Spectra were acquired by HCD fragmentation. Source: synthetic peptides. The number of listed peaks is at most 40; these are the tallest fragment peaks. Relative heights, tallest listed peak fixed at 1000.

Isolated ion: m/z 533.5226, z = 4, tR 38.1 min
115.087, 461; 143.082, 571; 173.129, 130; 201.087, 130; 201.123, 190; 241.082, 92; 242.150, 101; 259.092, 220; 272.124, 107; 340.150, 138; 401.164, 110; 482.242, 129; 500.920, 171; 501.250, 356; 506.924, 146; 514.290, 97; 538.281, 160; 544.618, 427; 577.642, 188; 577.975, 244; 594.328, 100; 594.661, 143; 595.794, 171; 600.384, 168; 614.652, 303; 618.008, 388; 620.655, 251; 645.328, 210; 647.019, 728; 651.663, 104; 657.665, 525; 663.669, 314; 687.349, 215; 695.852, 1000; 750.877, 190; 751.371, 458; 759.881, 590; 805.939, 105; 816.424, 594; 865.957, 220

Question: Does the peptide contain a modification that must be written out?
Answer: No, nothing to report.

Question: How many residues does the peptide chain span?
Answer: Peptide length = 18 residues.

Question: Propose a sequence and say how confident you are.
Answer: AAEEVLQTVDHYKTEIER - 99%

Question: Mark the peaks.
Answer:
695.852	y11^2+
816.424	y13^2+
759.881	y12^2+
143.082	b2
115.087	a2
751.371	y12-17^2+
544.618	y13^3+
663.669	y16^3+
620.655	y15^3+
577.975	y14^3+ 13C
259.092	internal-EE
865.957	y14^2+
687.349	y17^3+
645.328	y10^2+
201.123	internal-TV
750.877	y12-18^2+
577.642	y14^3+
595.794	y9^2+
538.281	y8^2+
506.924	y12^3+
173.129	internal-TV-28
201.087	internal-AE
401.164	b4
272.124	b3
242.150	internal-LQ
241.082	internal-EE-18

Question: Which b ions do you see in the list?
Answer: b2, b3 and b4.